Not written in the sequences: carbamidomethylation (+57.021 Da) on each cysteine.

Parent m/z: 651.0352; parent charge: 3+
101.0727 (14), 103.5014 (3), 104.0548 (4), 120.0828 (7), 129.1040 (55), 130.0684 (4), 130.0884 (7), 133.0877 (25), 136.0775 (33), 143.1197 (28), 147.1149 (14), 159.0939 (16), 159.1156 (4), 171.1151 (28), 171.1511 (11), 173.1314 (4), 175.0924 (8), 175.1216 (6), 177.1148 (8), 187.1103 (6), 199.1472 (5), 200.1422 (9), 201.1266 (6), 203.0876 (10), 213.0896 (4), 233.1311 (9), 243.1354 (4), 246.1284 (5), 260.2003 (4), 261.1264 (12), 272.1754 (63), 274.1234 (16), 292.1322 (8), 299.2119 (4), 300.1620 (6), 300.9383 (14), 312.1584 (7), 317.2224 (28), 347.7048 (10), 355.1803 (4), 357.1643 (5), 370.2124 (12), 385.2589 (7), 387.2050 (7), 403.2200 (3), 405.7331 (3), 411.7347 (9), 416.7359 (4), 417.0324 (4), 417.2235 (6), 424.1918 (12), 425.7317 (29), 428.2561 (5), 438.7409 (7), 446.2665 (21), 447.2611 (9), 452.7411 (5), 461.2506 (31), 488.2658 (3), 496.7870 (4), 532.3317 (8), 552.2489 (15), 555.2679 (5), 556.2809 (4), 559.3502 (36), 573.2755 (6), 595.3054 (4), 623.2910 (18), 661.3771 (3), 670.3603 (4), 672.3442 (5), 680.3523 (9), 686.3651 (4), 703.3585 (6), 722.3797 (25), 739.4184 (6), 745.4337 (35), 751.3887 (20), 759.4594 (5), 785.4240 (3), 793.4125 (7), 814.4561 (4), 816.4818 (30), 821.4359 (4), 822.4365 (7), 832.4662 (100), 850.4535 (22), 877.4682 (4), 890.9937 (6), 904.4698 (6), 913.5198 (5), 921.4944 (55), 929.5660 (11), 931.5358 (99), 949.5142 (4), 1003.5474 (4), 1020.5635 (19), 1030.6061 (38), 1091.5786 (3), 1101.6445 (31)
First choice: VAKPYYQAVVSWLEGIK
Estimated confidence: 99%
Runners-up: none
PTMs: none; Chemical formula: C94H143N21O24; Monoisotopic mass: 1950.0615 Da; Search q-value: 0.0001; Protein: M24 family metallopeptidase (RAK27_07150, A0AAW9JS46); Taxon: Carnobacterium maltaromaticum
Peak identities:
y7	832.4662
y8	931.5358
y1-H2O	129.1040
b8	921.4944
y9	1030.6061
y5	559.3502
y6	745.4337
imm(Y)	136.0775
y10	1101.6445
b8 2+	461.2506
b7 2+	425.7317
b2	171.1151
y3	317.2224
a2	143.1197
b7	850.4535
y4	446.2665
b9	1020.5635
internal PYYQA	623.2910
imm(W)	159.0939
internal SW	274.1234
internal PYYQ	552.2489
imm(Q)	101.0727
y1	147.1149
internal PY	261.1264
internal PYY	424.1918
internal VV-CO	171.1511
internal AK	200.1422
internal PY-CO	233.1311
internal YQ	292.1322
y1-NH3	130.0884
internal SWL	387.2050
internal VS	187.1103
y15 2+	890.9937
b8-NH3	904.4698
b8-NH3 2+	452.7411
internal SW-CO	246.1284
y4-H2O	428.2561
internal VV	199.1472
y8-H2O	913.5198
y2	260.2003
b3	299.2119
y7-H2O	814.4561
y3 2+	159.1156
internal LE	243.1354
y7 2+	416.7359

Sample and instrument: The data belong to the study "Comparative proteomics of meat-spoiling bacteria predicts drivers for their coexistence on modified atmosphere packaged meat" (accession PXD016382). Five meat-spoiling bacteria (Brochothrix thermosphacta and four lactic acid bacteria of the genera Carnobacterium and Leuconostoc) were grown in a meat simulation medium under constant aeration with air, 100% N2, 30% CO2/70% O2 or 30% CO2/70% N2. The study asks how oxygen and carbon dioxide reshape each species' proteome, using label-free quantitative proteomics of exponential-phase cells from triplicate cultures. Experimental condition: material: bacterial cells; medium: meat simulation medium; time: exponential growth phase. The proteins had been digested by trypsin. The instrument was Q Exactive HF-X, and the fragmentation method was HCD.